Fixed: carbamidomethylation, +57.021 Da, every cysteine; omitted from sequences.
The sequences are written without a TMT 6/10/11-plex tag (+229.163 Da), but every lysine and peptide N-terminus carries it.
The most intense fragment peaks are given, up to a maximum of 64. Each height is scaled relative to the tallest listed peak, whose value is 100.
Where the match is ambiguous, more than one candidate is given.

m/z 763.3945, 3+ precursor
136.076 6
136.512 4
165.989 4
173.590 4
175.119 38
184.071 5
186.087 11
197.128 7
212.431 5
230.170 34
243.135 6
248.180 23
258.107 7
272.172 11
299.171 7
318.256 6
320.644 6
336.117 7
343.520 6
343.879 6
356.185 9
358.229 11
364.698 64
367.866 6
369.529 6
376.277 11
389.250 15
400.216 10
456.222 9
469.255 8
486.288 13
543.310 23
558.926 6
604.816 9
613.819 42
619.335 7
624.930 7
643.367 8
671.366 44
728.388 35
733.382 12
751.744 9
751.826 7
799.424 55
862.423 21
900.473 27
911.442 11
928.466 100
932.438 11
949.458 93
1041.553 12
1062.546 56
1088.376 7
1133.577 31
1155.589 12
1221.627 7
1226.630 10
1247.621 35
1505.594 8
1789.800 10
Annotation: 175.119 -> y1, 186.087 -> QG internal, 230.170 -> cleaved tag, 243.135 -> EI internal, 258.107 -> GAE internal, 299.171 -> INA internal, 358.229 -> b1, 389.250 -> y3, 469.255 -> b2-NH3, 486.288 -> b2, 543.310 -> b3, 619.335 -> y5, 643.367 -> a4, 671.366 -> b4, 728.388 -> b5, 733.382 -> y6, 799.424 -> b6, 862.423 -> y7, 900.473 -> a7, 911.442 -> b7-NH3, 928.466 -> b7, 932.438 -> y8-NH3, 949.458 -> y8, 1041.553 -> b8, 1062.546 -> y9, 1133.577 -> y10, 1155.589 -> b9, 1226.630 -> b10, 1247.621 -> y11
What it could be:
1. QQGQGAEINAISENTETLR	99%
Mods: only the fixed ones; Precursor error: +0.4 ppm; Explained intensity: 70%; Taxon: Homo sapiens; Observed mass: 2287.162 Da; Residues whose order the peaks leave open: T15-E16, T17-L18

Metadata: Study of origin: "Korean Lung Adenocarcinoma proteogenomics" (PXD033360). Species of origin: Homo sapiens. Sample conditions: material: lung tissue; clinical group: never-smoker lung adenocarcinoma without EGFR or ALK alteration; extract: tryptic peptides, high-pH reversed-phase fraction, global proteome; fraction: 9. Proteolysis was carried out with trypsin. Instrument: Q Exactive (fragmentation by HCD).